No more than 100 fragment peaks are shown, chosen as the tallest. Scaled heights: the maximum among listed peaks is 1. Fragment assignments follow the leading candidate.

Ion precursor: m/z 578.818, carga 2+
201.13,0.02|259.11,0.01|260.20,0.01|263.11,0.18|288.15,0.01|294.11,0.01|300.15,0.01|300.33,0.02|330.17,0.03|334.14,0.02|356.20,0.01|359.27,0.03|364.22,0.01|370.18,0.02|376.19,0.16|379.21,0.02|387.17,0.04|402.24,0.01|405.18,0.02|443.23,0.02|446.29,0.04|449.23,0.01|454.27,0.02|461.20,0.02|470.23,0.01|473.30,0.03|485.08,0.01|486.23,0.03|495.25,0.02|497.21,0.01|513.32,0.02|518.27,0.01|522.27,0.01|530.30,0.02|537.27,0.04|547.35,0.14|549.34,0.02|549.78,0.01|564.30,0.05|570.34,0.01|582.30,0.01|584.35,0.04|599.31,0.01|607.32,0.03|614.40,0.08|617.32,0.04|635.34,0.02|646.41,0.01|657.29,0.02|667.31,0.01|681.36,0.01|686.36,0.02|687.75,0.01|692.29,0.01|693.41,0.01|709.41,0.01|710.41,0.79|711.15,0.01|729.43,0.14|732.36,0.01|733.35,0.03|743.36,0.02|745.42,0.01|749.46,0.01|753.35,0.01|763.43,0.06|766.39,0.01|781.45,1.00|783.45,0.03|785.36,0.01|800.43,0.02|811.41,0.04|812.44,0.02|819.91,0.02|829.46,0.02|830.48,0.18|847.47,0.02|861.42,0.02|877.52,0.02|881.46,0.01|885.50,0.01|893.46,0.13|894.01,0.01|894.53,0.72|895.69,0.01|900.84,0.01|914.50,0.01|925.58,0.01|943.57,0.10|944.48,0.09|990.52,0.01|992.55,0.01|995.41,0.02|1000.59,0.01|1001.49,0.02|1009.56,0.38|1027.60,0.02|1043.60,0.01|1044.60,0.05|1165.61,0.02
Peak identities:
260.20,y2+
359.27,y3+
446.29,y4+
547.35,y5+
710.41,y6+
781.45,y7+
894.53,y8+
1009.56,y9+
263.11,b2+
376.19,b3+
763.43,y7-H2O+
992.55,y9-NH3+
288.15,internal TSV
Sequence: FDLAYTSVLK 99%
PTMs: none
Calculated monoisotopic mass: 1155.6176 Da
Explained intensity: 62%
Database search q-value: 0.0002
Neutral mass: 1155.621 Da
Likely interfering peptide: LTITDGLGVIR, charge 2, m/z 579.35; its peaks: y6+ 614.40, y7+ 729.43, y8+ 830.48, y9+ 943.57, y10+ 1044.60

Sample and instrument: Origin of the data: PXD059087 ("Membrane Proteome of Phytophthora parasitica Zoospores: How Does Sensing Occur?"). The sample under study is from Phytophthora nicotianae. Experimental condition: material: zoospore flagella membrane fraction; time: zoospore stage; medium: V8 liquid medium, then 2% water agar for 7 days, zoospores released in water; extract: membrane-enriched (Mem-PER), SDS-PAGE gel band in-gel tryptic digest. The proteins were cleaved with trypsin. Instrument of acquisition: timsTOF Pro.